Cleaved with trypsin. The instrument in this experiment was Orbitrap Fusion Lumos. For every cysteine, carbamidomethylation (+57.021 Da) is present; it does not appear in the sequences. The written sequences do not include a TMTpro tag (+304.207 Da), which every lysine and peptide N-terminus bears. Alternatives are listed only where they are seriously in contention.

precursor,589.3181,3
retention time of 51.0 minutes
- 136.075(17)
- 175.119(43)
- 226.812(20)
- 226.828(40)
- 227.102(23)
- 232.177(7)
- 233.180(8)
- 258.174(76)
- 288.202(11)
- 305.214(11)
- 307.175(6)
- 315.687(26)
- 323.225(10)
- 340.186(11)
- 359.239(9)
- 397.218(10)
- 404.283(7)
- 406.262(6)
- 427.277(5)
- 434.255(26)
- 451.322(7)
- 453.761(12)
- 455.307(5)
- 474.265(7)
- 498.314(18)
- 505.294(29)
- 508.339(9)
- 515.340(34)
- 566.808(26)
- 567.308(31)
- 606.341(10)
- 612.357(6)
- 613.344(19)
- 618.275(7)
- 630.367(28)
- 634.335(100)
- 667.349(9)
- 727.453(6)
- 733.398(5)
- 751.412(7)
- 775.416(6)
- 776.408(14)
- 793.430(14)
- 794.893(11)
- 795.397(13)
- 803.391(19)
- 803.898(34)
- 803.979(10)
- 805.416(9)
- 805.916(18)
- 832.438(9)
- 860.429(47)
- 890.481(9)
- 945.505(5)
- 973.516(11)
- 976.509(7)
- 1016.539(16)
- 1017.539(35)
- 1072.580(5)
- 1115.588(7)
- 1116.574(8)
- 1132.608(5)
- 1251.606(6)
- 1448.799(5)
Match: EAEPEIYN[Deamidated]AIRR, 99%
Formula: C71[13C]7H125N19[15N]2O25
Matched intensity: 68%
Backbone bonds with an ion: 8 of 11
Peak annotations:
Imm-Y 136.08
y(1) 175.12
EP internal 227.10
y(4)(2+) 258.17
intact tag 305.21
y(5)-NH3(2+) 307.18
y(5)(2+) 315.69
PEI internal 340.19
y(6)(2+) 397.22
a(1) 406.26
y(3)-NH3 427.28
b(1) 434.26
y(7)(2+) 453.76
y(4)-NH3 498.31
b(2) 505.29
y(4) 515.34
y(9)(2+) 566.81
y(9)(2+) M+1 567.31
a(3) 606.34
y(5)-NH3 613.34
PEIYN[Deamidated] internal 618.28
y(5) 630.37
b(3) 634.34
y(6)-NH3 776.41
y(6) 793.43
a(5) 832.44
b(5) 860.43
b(6) 973.52
y(8)-H2O 1017.54
y(9)-NH3 1115.59
y(9) 1132.61
b(8) 1251.61